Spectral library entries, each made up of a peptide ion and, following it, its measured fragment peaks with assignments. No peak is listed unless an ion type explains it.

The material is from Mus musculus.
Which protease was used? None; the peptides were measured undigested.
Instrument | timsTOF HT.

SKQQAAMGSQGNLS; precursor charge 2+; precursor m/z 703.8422
- 285.155, 11 "int(GNL)"
- 326.183, 12 "b3-H2O"
- 372.192, 11 "y4-H2O"
- 413.217, 13 "int(QGNL)"
- 455.223, 15 "b4-NH3"
- 472.252, 27 "b4"
- 500.247, 11 "y5-H2O"
- 501.233, 10 "y5-NH3"
- 509.246, 13 "b10++"
- 515.296, 12 "a5"
- 518.261, 23 "y5"
- 526.264, 12 "b5-NH3"
- 529.248, 18 "b11-NH3++"
- 543.289, 63 "b5"
- 585.772, 18 "b12-H2O++"
- 586.263, 23 "b12-NH3++"
- 594.775, 49 "b12++"
- 605.293, 11 "y6"
- 614.328, 82 "b6"
- 642.805, 17 "b13-NH3++"
- 645.289, 28 "y7-NH3"
- 651.322, 100 "b13++"
- 651.813, 47 "y13-NH3++"
- 662.307, 26 "y7"
- 695.325, 30 "precursor-NH3++"
- 728.349, 14 "b7-NH3"
- 745.367, 78 "b7"
- 793.354, 22 "y8"
- 802.383, 24 "b8"
- 864.389, 24 "y9"
- 1188.549, 23 "b12"
Reliability: confident, 99%

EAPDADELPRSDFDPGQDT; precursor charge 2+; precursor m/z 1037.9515
- 395.154, 11 "b4-H2O"
- 398.168, 17 "int(DPGQ)"
- 399.151, 9 "int(PDAD)"
- 517.226, 100 "y5"
- 528.196, 4 "int(PDADE)"
- 581.216, 4 "b6-H2O"
- 632.253, 22 "y6"
- 641.275, 8 "int(PDADEL)"
- 779.322, 4 "y7"
- 780.329, 4 "y7 iso1"
- 841.352, 5 "b8"
- 920.902, 4 "b17++"
- 929.390, 5 "y17-NH3++"
- 937.907, 75 "y17++"
- 978.416, 6 "b18++"
- 1028.939, 13 "precursor-H2O++"
- 1591.684, 7 "y14"
Reliability: confident, 99%